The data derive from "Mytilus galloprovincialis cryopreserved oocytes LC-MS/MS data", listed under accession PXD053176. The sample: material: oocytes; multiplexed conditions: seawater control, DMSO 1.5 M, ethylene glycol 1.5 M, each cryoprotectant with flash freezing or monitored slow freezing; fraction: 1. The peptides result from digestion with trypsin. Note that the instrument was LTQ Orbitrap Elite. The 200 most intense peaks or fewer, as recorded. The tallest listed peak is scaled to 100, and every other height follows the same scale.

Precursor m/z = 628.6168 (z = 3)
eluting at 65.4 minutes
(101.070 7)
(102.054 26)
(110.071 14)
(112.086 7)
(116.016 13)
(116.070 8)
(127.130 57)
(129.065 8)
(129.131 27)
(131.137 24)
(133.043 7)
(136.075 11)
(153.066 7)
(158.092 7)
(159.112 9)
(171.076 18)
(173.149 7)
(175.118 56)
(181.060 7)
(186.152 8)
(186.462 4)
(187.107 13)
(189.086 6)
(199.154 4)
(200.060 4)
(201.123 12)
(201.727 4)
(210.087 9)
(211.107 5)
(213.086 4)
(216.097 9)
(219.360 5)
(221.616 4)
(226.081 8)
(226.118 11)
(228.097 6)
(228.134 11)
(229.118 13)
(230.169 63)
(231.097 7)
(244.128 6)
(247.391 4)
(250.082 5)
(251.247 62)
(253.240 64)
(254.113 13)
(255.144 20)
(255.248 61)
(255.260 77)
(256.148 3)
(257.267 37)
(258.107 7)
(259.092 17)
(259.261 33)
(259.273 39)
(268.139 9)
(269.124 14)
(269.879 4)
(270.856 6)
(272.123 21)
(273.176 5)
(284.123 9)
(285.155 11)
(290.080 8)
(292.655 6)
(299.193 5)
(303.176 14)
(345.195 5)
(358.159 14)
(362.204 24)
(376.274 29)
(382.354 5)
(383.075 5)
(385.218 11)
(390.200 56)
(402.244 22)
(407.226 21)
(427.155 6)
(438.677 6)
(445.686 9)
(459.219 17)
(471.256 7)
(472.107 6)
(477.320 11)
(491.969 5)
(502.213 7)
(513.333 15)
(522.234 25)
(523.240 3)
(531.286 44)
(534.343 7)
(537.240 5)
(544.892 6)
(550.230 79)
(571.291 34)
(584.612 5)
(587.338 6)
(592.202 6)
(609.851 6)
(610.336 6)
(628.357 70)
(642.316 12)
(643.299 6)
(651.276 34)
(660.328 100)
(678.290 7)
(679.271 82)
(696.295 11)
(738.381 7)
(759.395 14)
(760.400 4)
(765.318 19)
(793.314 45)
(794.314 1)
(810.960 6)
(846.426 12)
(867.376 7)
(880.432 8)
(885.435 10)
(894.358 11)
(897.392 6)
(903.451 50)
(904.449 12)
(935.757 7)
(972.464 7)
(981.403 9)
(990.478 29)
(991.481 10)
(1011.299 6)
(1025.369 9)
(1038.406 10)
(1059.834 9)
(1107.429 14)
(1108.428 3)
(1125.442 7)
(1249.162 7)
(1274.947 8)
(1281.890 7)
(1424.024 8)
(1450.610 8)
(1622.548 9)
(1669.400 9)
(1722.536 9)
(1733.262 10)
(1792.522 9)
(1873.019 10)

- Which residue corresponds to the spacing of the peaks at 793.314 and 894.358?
  The spacing comes out at 101.044. That corresponds to threonine (T), residue mass 101.048.

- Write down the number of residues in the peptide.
  14 residues in total.

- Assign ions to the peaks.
  175.118 → y1
303.176 → y2
402.244 → y3
531.286 → y4
660.328 → y5
759.395 → y6
846.426 → y7
903.451 → y8
990.478 → y9
390.200 → b1
550.230 → b2
679.271 → b3
793.314 → b4
894.358 → b5
1038.406 → b7
1125.442 → b8
158.092 → y1-NH3
385.218 → y3-NH3
642.316 → y5-H2O
643.299 → y5-NH3
885.435 → y8-H2O
972.464 → y9-H2O
1107.429 → b8-H2O
362.204 → a1
522.234 → a2
651.276 → a3
765.318 → a4
159.112 → internal SV-CO
171.076 → internal TS-H2O
187.107 → internal SV
189.086 → internal TS
201.123 → internal VE-CO
211.107 → internal VE-H2O
216.097 → internal NT
226.118 → internal GSV-H2O
228.134 → internal VQ
229.118 → internal VE
231.097 → internal EE-CO
244.128 → internal GSV
259.092 → internal EE
290.080 → internal C(cam)E
358.159 → internal VEE
101.070 → Q immonium
102.054 → E immonium
112.086 → R-NH3 immonium
133.043 → C(cam) immonium
230.169 → tag ion
127.130 → reporter
129.131 → reporter
131.137 → reporter
523.240 → a2 M+1
760.400 → y6 M+1
794.314 → b4 M+1
904.449 → y8 M+1
991.481 → y9 M+1
1108.428 → b8-H2O M+1

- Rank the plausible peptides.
    (tmt)-C(cam)C(cam)ENTSGSVEEVQR: 99%